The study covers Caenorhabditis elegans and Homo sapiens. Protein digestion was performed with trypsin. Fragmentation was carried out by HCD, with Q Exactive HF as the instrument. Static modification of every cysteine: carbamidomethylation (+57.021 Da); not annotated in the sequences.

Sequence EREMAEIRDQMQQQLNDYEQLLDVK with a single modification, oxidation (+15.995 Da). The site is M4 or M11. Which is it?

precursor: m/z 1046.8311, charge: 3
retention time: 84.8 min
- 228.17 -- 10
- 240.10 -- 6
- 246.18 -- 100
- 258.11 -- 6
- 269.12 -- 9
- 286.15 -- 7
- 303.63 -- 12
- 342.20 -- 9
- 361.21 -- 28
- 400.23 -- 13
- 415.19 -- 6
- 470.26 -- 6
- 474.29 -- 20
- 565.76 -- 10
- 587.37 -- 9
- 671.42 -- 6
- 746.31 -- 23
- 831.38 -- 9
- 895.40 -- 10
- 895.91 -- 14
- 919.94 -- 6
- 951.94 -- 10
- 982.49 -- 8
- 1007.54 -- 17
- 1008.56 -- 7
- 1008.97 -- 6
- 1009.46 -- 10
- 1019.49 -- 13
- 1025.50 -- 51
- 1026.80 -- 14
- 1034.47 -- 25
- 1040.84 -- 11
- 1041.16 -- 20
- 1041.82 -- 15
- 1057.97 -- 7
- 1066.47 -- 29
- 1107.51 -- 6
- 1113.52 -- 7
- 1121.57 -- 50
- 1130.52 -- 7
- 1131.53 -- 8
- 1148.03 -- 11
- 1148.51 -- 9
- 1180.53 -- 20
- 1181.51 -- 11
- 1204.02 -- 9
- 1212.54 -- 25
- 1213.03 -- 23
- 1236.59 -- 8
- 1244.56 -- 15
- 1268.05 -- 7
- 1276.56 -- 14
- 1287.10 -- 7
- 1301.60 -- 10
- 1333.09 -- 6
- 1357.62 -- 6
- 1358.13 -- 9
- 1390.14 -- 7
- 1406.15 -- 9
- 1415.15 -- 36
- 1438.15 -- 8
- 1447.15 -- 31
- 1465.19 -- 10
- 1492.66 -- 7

M11 accounts for b9++ at 565.76, b6 at 746.31 and b9 at 1130.52, which M4 cannot do. Site = M11; peptide = EREMAEIRDQM[Oxidation]QQQLNDYEQLLDVK.

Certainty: 98%
Peak labels: 228.17 (y2-H2O) | 240.10 (internal EQ-H2O) | 246.18 (y2) | 258.11 (internal EQ) | 269.12 (b2-NH3) | 286.15 (b2) | 342.20 (internal LLD) | 361.21 (y3) | 415.19 (b3) | 470.26 (internal QLLD) | 474.29 (y4) | 565.76 (b9++) | 587.37 (y5) | 746.31 (b6) | 831.38 (b13++) | 895.40 (b14++) | 895.91 (b14++ iso1) | 951.94 (b15++) | 1007.54 (y8) | 1008.97 (b16++) | 1025.50 (p-CH4SO+++) | 1040.84 (p-H2O+++) | 1041.16 (p-NH3+++) | 1057.97 (b17-NH3++) | 1066.47 (b17++) | 1130.52 (b9) | 1131.53 (y18-H2O++) | 1148.03 (b18++) | 1204.02 (b19-NH3++) | 1212.54 (b19++) | 1236.59 (y10) | 1268.05 (b20-NH3++) | 1276.56 (b20++) | 1333.09 (b21++) | 1438.15 (b23-H2O++) | 1447.15 (b23++)